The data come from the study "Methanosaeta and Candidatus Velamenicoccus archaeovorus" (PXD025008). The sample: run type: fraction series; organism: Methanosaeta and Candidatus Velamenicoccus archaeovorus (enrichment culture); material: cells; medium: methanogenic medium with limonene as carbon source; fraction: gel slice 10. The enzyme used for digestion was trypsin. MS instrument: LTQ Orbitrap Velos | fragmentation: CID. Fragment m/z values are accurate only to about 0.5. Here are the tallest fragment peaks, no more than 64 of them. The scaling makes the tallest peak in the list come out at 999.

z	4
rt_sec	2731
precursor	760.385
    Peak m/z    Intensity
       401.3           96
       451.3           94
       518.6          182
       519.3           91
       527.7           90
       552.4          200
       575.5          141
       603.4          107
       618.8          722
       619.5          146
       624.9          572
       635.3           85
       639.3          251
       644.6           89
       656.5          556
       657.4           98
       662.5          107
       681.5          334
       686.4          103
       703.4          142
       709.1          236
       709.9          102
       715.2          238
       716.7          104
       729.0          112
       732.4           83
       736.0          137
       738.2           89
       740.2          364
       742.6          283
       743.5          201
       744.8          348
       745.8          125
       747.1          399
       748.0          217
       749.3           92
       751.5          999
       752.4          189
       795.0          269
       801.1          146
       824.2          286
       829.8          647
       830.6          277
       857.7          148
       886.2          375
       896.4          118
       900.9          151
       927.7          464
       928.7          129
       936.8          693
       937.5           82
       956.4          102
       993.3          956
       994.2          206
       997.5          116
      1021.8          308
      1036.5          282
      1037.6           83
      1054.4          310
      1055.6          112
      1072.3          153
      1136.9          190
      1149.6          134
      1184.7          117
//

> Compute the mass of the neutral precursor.
First m/z − 1.00728, then × 4: 3037.511 Da.

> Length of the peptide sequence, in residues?
The peptide has 26 residues.

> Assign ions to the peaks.
  451.3 y3 +EM[Oxidation]R
  552.4 y4 +T
  639.3 y5 +S
  896.4 y7 +EQ
  997.5 y8 +T
  1054.4 y9 +G
  1184.7 b10
  886.2 b15^2
  936.8 b16^2 +T
  624.9 b16^3
  993.3 b17^2 +I
  1021.8 b18^2 +G
  681.5 b18^3
  1072.3 b19^2 +T
  1136.9 b20^2 +E
  1036.5 y9-H2O
  1149.6 y10-H2O
  751.5 b6-NH3
  747.1 b13-H2O^2
  829.8 b14^2 or b22^3
  927.7 y16^2 or b16-H2O^2
  752.4 b6-NH3+i
  1037.6 y9-H2O+i

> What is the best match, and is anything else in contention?
- RLQEQLSESIKPTM[Oxidation]ITIGTEQSTEM[Oxidation]R 0.99

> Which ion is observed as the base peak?
The ion observed at m/z 751.5 is b6-NH3. It represents the first 6 residues (RLQEQL), charge 1+ after loss of ammonia.

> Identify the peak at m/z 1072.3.
m/z 1072.3 = b19^2; the first 19 residues (RLQEQLSESIKPTMITIGT), charge 2+.

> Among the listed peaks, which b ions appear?
b10, b15, b16, b17, b18, b19 and b20.

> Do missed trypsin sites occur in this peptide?
1 in total, after R1.